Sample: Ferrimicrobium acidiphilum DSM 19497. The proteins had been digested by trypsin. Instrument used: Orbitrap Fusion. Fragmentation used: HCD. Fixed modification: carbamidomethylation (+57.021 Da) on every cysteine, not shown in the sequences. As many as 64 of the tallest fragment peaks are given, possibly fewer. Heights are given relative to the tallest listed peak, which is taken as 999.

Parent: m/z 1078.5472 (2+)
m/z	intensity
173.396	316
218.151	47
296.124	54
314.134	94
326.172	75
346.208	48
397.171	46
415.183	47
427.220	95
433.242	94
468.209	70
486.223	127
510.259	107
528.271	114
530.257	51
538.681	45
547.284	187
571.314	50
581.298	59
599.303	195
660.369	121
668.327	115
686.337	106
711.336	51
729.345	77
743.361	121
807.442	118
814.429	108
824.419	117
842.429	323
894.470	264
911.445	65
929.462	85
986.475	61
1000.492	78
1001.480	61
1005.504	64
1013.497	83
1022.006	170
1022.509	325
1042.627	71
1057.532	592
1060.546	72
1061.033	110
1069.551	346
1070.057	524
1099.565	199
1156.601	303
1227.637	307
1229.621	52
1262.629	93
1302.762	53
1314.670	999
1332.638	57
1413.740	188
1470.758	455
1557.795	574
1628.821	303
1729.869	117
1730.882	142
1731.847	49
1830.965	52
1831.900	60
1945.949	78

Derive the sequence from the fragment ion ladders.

Converting the precursor at m/z 1078.5472 (2+) to neutral mass gives 2155.080 Da.

From the C-terminus, the y series, with water plus one proton (19.018) as its origin:
y2 218.151: +199.133 = a gap that could be A + K
y3 346.208: +128.057 = Q
y4 433.242: +87.034 = S
y5 547.284: +114.042 = N
y6 660.369: +113.085 = L/I
y7 807.442: +147.073 = F
y8 894.470: +87.028 = S
y9 1057.532: +163.062 = Y
y10 1156.601: +99.069 = V
y11 1227.637: +71.036 = A
y12 1314.670: +87.033 = S
y13 1413.740: +99.070 = V
y14 1470.758: +57.018 = G
y15 1557.795: +87.037 = S
y16 1628.821: +71.026 = A
y17 1729.869: +101.048 = T
y19 1945.949: +216.080 = a gap that could be D + T, or E + S
From the last y ion up to MH+: 210.14 = a gap that could be L/I + P

b ions, from the N-terminus, starting at a proton (1.007):
b? 326.172: +325.165 = unidentified residues
b? 427.220: +101.048 = T
b? 528.271: +101.051 = T
b? 599.303: +71.032 = A
b? 686.337: +87.034 = S
b? 743.361: +57.024 = G
b? 842.429: +99.068 = V
b? 929.462: +87.033 = S
b? 1000.492: +71.030 = A
b? 1099.565: +99.073 = V
b? 1262.629: +163.064 = Y

The complement of y 1945.949 lies 115.03 from b 326.172: D

What the steps support is <210.14>DTTASGVSAVYSFLNSQ<199.133>; they leave the rest open. I and L are not distinguished.

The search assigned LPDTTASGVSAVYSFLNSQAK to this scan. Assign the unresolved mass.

- LP: calculated 210.137, observed 210.14
- AK: calculated 199.132, observed 199.133
The peptide's calculated mass is 2155.080 Da.

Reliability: 0.99
Matched peaks:
- y2, 218.151
- y3, 346.208
- y4, 433.242
- y5, 547.284
- y6, 660.369
- y7, 807.442
- y8, 894.470
- y9, 1057.532
- y10, 1156.601
- y11, 1227.637
- y12, 1314.670
- y13, 1413.740
- y14, 1470.758
- y15, 1557.795
- y16, 1628.821
- y17, 1729.869
- y19, 1945.949
- y20(2+), 1022.006
- b3, 326.172
- b4, 427.220
- b5, 528.271
- b6, 599.303
- b7, 686.337
- b8, 743.361
- b9, 842.429
- b10, 929.462
- b11, 1000.492
- b12, 1099.565
- b13, 1262.629
- y5-NH3, 530.257
- y20-NH3(2+), 1013.497
- b5-H2O, 510.259
- b6-H2O, 581.298
- b7-H2O, 668.327
- b9-H2O, 824.419
- b10-H2O, 911.445
- a6, 571.314
- a9, 814.429
- p-H2O(2+), 1069.551
- int PDT-H2O, 296.124
- int PDT, 314.134
- int PDTT, 415.183
- int PDTTA, 486.223
- y20(2+) iso1, 1022.509
- p-H2O(2+) iso1, 1070.057
- y17 iso1, 1730.882